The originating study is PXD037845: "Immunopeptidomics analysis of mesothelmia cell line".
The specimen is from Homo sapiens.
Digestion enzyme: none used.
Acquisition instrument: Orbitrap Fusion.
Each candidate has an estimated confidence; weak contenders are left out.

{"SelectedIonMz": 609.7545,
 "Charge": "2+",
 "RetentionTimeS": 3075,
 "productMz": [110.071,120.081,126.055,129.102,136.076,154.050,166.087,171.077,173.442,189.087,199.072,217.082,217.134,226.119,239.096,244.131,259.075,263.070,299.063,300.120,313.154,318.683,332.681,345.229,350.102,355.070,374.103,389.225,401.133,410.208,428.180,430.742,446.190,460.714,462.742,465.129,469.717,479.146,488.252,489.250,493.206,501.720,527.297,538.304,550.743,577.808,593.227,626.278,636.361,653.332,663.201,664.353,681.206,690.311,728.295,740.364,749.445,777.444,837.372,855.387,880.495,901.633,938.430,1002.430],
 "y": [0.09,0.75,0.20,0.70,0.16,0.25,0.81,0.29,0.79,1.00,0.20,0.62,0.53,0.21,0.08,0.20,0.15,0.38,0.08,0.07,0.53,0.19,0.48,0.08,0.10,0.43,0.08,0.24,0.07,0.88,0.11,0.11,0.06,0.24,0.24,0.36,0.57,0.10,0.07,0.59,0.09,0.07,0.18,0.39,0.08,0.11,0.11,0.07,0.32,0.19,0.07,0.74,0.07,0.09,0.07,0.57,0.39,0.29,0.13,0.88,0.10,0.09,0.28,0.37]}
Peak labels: 166.087 y1 +F, 313.154 y2 +F, 410.208 y3 +P, 538.304 y4 +K, 653.332 y5 +D, 740.364 y6 +S, 855.387 y7 +D, 1002.430 y8 +M(ox), 501.720 y8²⁺, 217.082 b2 +SE, 479.146 b4 +M(ox)D, 681.206 b6 +SD, 837.372 y7-H2O, 938.430 y8-CH4SO, 469.717 y8-CH4SO²⁺, 493.206 y8-NH3²⁺, 199.072 b2-H2O, 300.120 b3-CH4SO, 663.201 b6-H2O, 189.087 a2, 244.131 DK internal, 263.070 M(ox)D internal, 350.102 M(ox)DS internal, 446.190 DSDK internal, 465.129 M(ox)DSD internal, 488.252 DKPF internal, 120.081 imm. F
Top candidate: SEM(ox)DSDKPFF
Chance of being right: 0.99
Modifications: oxidation on M3 | Elemental formula: C53H75N11O20S | Precursor mass error: +2.8 ppm | Share of listed intensity explained: 52% | Bonds covered: 8 of 9 | Protein: FERM domain-containing protein 4B (FRMD4B, Q9Y2L6) | Species: Homo sapiens | Order not shown by the fragments: S1-E2